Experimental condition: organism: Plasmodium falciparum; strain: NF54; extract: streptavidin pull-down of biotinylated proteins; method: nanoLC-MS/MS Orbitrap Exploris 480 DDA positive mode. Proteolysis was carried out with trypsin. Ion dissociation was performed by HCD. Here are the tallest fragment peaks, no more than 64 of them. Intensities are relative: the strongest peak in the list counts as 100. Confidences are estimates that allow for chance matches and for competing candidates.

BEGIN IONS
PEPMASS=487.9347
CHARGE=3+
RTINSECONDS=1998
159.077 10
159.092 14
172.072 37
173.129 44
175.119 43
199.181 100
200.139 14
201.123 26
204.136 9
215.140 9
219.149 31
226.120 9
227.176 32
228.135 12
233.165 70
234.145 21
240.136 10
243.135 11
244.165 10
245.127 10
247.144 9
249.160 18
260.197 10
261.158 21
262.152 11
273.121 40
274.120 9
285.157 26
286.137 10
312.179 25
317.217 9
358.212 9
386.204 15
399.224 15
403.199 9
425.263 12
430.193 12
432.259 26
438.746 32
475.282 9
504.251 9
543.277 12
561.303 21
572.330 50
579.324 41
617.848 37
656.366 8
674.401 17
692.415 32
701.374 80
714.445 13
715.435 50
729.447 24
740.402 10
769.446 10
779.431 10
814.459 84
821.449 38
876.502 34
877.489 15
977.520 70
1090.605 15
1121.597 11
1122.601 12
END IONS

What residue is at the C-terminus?
Arginine, i.e. R.

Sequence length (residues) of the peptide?
Its length is 12 residues.

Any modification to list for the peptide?
No.

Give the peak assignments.
y1 175.119 | y2 312.179 | y3 425.263 | y4 572.330 | y5 701.374 | y6 814.459 | y7 977.520 | y8 1090.605 | b2 201.123 | y6-NH3²⁺ 399.224 | b3-H2O 240.136 | a2 173.129 | int. TGN 273.121 | int. GNL 285.157 | int. TGNL 386.204

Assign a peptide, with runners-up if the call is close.
VTGNLYIEFLHR - 99%
Probably co-isolated: LIIGDKEIFGISR, charge 3, m/z 487.62; its peaks: b2 227.176 | y2 262.152 | y4 432.259 | y5 579.324 | y6 692.415 | b7 769.446 | y7 821.449 | y10 1121.597